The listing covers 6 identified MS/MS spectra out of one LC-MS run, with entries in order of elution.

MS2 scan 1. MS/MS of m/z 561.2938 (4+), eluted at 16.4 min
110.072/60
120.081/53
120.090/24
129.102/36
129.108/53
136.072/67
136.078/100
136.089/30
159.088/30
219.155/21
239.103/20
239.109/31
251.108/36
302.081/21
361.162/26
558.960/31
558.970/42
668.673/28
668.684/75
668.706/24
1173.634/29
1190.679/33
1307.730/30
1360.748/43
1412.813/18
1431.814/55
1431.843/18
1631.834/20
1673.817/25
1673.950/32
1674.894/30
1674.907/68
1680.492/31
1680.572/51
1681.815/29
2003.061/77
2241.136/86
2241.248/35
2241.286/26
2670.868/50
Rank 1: RPRARYYVQVAAQDLTDYG
Confidence: fairly confident, 90%
Close rivals: n/a
Molecular formula: C99H152N30O30; Matched intensity: 27%
Peak assignments:
- 136.078: imm. Y
- 668.684: b17+++
- 1431.814: b12+
- 1360.748: b11+
- 558.970: b14+++
- 1190.679: b9+
- 1674.894: b14+
- 1173.634: b9-NH3+
- 239.103: y2+

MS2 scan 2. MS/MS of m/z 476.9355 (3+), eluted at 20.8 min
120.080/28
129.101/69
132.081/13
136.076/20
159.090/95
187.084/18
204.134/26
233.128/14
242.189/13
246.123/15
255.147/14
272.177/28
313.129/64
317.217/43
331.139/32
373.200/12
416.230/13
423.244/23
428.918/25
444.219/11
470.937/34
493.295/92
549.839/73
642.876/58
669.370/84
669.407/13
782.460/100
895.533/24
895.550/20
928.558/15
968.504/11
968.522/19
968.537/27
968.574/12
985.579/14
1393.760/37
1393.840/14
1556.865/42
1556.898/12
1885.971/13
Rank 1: GSWIGLRNLDLKG
Confidence: confident, 99%
Close rivals: n/a
Molecular formula: C64H105N19O18; Matched intensity: 49%
Peak assignments:
- 159.090: imm. W
- 493.295: y9++
- 549.839: y10++
- 313.129: b3-H2O+
- 642.876: y11++
- 317.217: y3+
- 470.937: prec-H2O+++
- 331.139: b3+
- 968.537: y9-NH3+
- 204.134: y2+
- 428.918: y11+++
- 928.558: y8+
- 985.579: y9+
- 242.189: int. LK
- 416.230: a4+
- 444.219: b4+

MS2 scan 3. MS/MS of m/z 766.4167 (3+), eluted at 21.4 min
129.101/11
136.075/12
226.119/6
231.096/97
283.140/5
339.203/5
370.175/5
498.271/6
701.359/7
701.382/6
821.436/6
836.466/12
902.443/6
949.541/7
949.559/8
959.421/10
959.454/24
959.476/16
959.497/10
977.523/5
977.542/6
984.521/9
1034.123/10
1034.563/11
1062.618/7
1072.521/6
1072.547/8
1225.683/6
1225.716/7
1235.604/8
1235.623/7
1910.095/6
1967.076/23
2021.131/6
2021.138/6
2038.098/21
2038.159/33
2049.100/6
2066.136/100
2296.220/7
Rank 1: KPGQSPQLLIYLGSNRASGVPD
Confidence: fairly confident, 90%
Close rivals: n/a
Molecular formula: C101H165N29O32; Matched intensity: 41%
Peak assignments:
- 231.096: y2+
- 959.454: y10+
- 836.466: b8+
- 136.075: imm. Y
- 984.521: b19++
- 1235.604: y12+
- 1072.547: y11+
- 949.541: b9+
- 701.359: y7+
- 1062.618: b10+
- 902.443: y9+
- 498.271: b5+
- 1225.683: b11+
- 2049.100: b20-H2O+
- 283.140: int. PGQ
- 370.175: int. PGQS
- 339.203: int. PQL

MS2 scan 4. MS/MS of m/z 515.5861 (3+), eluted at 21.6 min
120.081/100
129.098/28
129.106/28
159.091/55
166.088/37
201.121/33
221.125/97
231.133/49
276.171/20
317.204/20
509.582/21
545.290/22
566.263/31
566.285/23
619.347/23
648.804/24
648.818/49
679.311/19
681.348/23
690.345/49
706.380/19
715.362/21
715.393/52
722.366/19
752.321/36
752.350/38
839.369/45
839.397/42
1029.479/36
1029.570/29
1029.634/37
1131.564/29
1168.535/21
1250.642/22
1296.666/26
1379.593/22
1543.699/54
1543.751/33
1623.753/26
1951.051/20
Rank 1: TFKTLDSWRDEF
Confidence: confident, 99%
Close rivals: n/a
Molecular formula: C71H101N17O22; Matched intensity: 52%
Peak assignments:
- 120.081: imm. F
- 221.125: a2+
- 159.091: imm. W
- 690.345: b11++
- 648.818: y10++
- 231.133: b4-NH3++
- 839.369: y6+
- 752.350: y5+
- 166.088: y1+
- 566.263: y4+
- 1296.666: y10+
- 681.348: b11-H2O++
- 1250.642: b10+
- 1168.535: y9+
- 509.582: prec-H2O+++
- 276.171: int. FK
- 722.366: y11++
- 706.380: b6+

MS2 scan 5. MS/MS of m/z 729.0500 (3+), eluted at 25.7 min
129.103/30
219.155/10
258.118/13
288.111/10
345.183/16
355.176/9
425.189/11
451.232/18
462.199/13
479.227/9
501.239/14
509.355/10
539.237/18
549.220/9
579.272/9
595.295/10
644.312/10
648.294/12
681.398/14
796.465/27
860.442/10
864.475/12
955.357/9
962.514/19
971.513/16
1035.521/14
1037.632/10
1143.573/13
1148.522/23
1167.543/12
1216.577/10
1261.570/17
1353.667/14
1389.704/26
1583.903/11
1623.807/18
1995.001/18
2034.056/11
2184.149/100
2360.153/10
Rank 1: DKQEFQDAWKLPKIAVDGP
Confidence: fairly confident, 90%
Close rivals: n/a
Molecular formula: C100H153N25O30; Matched intensity: 38%
Peak assignments:
- 796.465: y8+
- 1389.704: b11+
- 1148.522: b9+
- 962.514: y17-H2O++
- 1995.001: b17-H2O+
- 971.513: y17++
- 681.398: y7-H2O+
- 1035.521: b18++
- 501.239: b4+
- 462.199: int. FQDA
- 864.475: b14++
- 648.294: b5+
- 509.355: int. PKIAV
- 288.111: y3+
- 1037.632: y10+
- 355.176: b3-NH3+

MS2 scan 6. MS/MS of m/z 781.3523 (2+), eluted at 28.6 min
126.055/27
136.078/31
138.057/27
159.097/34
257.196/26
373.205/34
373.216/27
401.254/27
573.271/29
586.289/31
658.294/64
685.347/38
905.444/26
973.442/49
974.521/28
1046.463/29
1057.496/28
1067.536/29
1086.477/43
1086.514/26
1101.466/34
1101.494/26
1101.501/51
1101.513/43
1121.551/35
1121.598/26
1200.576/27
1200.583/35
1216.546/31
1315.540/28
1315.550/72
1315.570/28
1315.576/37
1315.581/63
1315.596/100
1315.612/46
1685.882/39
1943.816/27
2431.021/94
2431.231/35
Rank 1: VDWDDRWINDVE
Confidence: fairly confident, 90%
Close rivals: n/a
Molecular formula: C69H96N18O24; Matched intensity: 17%
Peak assignments:
- 658.294: b10++
- 973.442: b7+
- 373.205: a3+
- 1046.463: y8+
- 1315.570: b10+
- 1200.576: b9+
- 1086.514: b8+

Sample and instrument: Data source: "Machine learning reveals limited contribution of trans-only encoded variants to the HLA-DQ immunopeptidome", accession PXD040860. In terms of species, the sample is from Homo sapiens. Recorded for this sample: run type: fraction series; strain: IHW09004; material: HLA-homozygous B lymphoblastoid cells; medium: RPMI with 15% fetal bovine serum and sodium pyruvate; extract: HLA-DQ-bound peptides (SPVL3 antibody affinity eluate); fraction: RP-HPLC fraction 23. No protease digestion was performed before the peptides were measured. Mass spectrometer: TripleTOF 5600.